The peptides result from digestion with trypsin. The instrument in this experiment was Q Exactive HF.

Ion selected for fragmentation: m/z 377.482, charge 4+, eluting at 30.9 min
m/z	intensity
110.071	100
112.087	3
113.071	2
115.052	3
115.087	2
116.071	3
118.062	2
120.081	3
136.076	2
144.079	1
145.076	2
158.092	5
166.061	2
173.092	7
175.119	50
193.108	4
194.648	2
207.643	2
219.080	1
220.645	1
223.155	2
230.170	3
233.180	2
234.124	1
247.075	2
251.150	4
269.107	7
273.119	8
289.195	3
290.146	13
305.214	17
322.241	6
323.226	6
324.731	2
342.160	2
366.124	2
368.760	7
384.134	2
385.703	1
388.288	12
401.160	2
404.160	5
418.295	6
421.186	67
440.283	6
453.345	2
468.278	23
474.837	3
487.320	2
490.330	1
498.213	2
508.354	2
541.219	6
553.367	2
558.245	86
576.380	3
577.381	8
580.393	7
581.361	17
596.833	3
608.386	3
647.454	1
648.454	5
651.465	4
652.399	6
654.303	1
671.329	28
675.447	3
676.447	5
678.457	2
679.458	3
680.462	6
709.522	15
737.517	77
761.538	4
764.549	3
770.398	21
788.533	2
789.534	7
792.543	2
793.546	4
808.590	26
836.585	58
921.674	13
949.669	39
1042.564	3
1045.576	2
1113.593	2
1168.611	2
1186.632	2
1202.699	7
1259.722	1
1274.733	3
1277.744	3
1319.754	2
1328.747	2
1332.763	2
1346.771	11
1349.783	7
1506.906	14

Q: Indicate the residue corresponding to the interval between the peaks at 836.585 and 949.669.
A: The difference is 113.084, which corresponds to leucine or isoleucine (L/I), residue mass 113.084.

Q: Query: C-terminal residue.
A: R (arginine).

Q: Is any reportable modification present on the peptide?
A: Yes; a TMTpro tag on the N-terminus and a TMTpro tag on K1.

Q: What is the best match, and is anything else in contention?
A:
1. (tmtpro)-K(tmtpro)VLHMDR [0.99]

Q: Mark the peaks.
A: 175.119 = y1+ | 290.146 = y2+ | 421.186 = y3+ | 558.245 = y4+ | 671.329 = y5+ | 770.398 = y6+ | 385.703 = y6++ | 737.517 = b1+ | 836.585 = b2+ | 949.669 = b3+ | 158.092 = y1-NH3+ | 273.119 = y2-NH3+ | 404.160 = y3-NH3+ | 541.219 = y4-NH3+ | 654.303 = y5-NH3+ | 709.522 = a1+ | 808.590 = a2+ | 921.674 = a3+ | 1506.906 = parent+ | 219.080 = internal MD-CO | 223.155 = internal LH-CO | 247.075 = internal MD | 251.150 = internal LH | 269.107 = internal HM | 384.134 = internal HMD | 110.071 = imm. H | 112.087 = imm. R-NH3 | 305.214 = whole tag

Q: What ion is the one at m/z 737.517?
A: At m/z 737.517: b1+, corresponding to the first residue (K), charge 1+.

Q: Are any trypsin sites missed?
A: 1 missed: after K1.